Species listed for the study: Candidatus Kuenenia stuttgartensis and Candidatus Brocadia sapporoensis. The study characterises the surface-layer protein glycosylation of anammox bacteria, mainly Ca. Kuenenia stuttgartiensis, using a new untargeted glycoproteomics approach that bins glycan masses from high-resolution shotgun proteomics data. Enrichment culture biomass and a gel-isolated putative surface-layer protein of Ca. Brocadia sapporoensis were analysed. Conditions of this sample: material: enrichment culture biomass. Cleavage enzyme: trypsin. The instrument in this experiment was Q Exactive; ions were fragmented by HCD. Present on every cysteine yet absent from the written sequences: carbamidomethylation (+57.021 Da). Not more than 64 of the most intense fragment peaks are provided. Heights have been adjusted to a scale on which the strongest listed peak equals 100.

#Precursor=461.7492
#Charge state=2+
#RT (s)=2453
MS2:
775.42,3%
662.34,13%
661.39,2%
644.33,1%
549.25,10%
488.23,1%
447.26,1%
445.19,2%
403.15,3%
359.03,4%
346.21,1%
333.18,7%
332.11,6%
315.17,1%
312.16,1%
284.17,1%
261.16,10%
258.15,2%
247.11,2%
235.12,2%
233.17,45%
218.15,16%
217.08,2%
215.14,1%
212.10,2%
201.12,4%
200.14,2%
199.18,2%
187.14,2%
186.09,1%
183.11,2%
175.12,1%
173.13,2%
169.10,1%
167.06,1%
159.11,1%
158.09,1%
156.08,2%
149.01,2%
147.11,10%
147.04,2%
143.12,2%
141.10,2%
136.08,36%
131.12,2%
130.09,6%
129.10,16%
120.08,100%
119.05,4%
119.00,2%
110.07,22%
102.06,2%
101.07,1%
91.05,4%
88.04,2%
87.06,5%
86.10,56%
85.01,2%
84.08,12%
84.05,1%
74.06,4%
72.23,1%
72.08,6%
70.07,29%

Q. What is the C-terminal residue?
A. Lysine (K).

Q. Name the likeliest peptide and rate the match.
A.
  FLLSEDAK 0.99

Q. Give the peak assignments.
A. 84.05 = immonium E-18; 84.08 = immonium K-17; 86.10 = immonium L/I; 88.04 = immonium D; 102.06 = immonium E; 120.08 = immonium F; 129.10 = y1-18; 130.09 = y1-17; 147.11 = y1; 200.14 = y2-18; 201.12 = y2-17; 217.08 = internal SE; 218.15 = y2; 233.17 = a2; 261.16 = b2; 315.17 = y3-18; 332.11 = internal SED; 333.18 = y3; 403.15 = internal SEDA; 445.19 = y4-17; 549.25 = y5; 644.33 = y6-18; 662.34 = y6; 775.42 = y7

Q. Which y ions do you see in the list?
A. y1, y2, y3, y5, y6 and y7.

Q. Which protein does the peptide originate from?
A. 3-oxoacyl-[acyl-carrier-protein] reductase (fabG, Q1Q325, Kuenenia stuttgartiensis), residues 225 to 232.

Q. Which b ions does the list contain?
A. b2.

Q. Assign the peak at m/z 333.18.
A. m/z 333.18 is assigned as y3, that is, the last 3 residues (DAK), charge 1+.